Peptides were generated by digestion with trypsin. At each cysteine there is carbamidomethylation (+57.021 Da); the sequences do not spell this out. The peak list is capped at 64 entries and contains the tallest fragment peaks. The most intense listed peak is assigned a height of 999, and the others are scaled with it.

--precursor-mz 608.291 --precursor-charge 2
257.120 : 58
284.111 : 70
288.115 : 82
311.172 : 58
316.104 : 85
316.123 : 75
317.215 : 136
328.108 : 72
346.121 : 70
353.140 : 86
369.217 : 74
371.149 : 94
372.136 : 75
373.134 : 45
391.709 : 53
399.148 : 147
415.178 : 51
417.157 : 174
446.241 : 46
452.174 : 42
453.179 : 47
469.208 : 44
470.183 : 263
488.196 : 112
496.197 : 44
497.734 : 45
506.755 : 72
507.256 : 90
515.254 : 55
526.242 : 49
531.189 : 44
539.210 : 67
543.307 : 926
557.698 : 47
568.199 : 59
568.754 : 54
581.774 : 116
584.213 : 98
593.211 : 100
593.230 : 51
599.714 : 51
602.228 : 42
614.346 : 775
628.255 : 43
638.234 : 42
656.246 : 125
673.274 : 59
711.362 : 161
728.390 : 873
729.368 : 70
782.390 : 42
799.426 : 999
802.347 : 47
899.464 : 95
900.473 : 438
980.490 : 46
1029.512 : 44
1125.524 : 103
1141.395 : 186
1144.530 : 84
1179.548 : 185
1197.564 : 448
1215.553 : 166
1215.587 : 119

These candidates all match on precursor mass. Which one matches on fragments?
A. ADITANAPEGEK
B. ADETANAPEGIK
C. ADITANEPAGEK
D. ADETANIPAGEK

B
Matches (b and y ions) = 2 for A, 11 for B, 2 for C and 8 for D.

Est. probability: 99%
Annotated peaks: int ANA 257.120, a3 288.115, y3 317.215, int DET 346.121, b4-H2O 399.148, b4 417.157, b5-H2O 470.183, b5 488.196, y10-NH3²⁺ 506.755, y10-NH3²⁺ M+1 507.256, y10²⁺ 515.254, y5 543.307, b6 602.228, y6 614.346, b7-NH3 656.246, b7 673.274, y7-NH3 711.362, y7 728.390, y8-NH3 782.390, y8 799.426, y9 900.473, y10 1029.512, y11 1144.530